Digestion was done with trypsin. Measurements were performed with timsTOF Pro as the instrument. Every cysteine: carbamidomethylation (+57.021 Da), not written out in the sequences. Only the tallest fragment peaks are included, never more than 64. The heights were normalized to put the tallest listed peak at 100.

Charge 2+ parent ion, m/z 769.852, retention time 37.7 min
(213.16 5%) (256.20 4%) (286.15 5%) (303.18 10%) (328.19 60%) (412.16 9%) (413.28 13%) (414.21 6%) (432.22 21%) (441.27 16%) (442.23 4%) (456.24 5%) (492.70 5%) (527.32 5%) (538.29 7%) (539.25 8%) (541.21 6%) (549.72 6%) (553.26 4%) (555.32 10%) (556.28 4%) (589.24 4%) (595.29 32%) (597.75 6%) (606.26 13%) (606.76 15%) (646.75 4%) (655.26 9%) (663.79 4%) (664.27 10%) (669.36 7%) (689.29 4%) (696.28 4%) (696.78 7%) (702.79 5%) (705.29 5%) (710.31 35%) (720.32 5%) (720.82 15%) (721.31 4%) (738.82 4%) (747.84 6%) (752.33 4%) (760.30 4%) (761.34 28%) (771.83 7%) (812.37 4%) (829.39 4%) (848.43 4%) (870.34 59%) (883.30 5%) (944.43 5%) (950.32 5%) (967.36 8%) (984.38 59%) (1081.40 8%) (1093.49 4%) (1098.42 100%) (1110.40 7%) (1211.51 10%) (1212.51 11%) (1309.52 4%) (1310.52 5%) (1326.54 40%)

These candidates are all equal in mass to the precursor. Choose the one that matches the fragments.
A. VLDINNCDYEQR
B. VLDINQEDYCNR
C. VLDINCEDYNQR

Pick A, VLDINNCDYEQR. Matched b and y ions: 20 for A, 12 for B and 13 for C.

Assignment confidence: very high, 99%
Fragment matches: 1098.42 [y8], 328.19 [b3], 870.34 [y6], 984.38 [y7], 1326.54 [y10], 710.31 [y5], 595.29 [y4], 761.34 [prec-NH3++], 432.22 [y3], 441.27 [b4], 606.76 [y9++ isotope], 606.26 [y9++], 413.28 [a4], 1212.51 [y9 isotope], 303.18 [y2], 1211.51 [y9], 555.32 [b5], 655.26 [y10-NH3++], 1081.40 [y8-NH3], 967.36 [y7-NH3], 538.29 [b5-NH3], 669.36 [b6], 541.21 [y8-NH3++], 414.21 [y3-H2O], 549.72 [y8++], 597.75 [y9-NH3++], 1310.52 [y10-NH3 isotope], 527.32 [a5], 492.70 [y7++], 456.24 [int. LDIN], 286.15 [y2-NH3], 213.16 [b2], 944.43 [b8], 720.32 [y11++], 812.37 [b7-NH3], 829.39 [b7], 1309.52 [y10-NH3]